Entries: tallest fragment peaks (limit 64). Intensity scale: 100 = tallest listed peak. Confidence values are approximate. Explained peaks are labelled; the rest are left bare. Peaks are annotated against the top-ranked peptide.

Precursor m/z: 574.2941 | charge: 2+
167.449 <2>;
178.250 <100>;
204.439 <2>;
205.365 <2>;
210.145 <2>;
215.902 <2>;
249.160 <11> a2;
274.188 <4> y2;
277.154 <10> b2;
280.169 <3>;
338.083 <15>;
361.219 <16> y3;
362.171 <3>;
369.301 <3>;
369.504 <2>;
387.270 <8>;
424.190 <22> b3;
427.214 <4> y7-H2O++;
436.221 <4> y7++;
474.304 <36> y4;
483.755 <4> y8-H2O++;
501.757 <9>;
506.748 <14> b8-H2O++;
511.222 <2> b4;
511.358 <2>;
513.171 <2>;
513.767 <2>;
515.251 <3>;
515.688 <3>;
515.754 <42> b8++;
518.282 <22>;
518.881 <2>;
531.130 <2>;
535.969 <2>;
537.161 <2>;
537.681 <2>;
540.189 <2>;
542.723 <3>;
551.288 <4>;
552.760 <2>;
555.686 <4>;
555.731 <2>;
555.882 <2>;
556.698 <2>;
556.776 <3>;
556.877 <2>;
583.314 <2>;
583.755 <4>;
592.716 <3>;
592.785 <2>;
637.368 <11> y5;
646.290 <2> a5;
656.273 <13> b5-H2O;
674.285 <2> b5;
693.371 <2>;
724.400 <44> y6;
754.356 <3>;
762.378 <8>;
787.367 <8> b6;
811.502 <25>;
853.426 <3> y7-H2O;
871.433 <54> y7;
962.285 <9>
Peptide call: YIM(+15.99)SYISRV (almost certain, 99%)
Calculated monoisotopic mass: 1146.5743 Da
Intensity explained: 52%
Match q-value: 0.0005
Observed mass: 1146.574 Da

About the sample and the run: Sample species: Homo sapiens. Conditions of this sample: strain: JY cell line. Proteolytic digestion was not part of the sample preparation. How were the ions fragmented? By CID.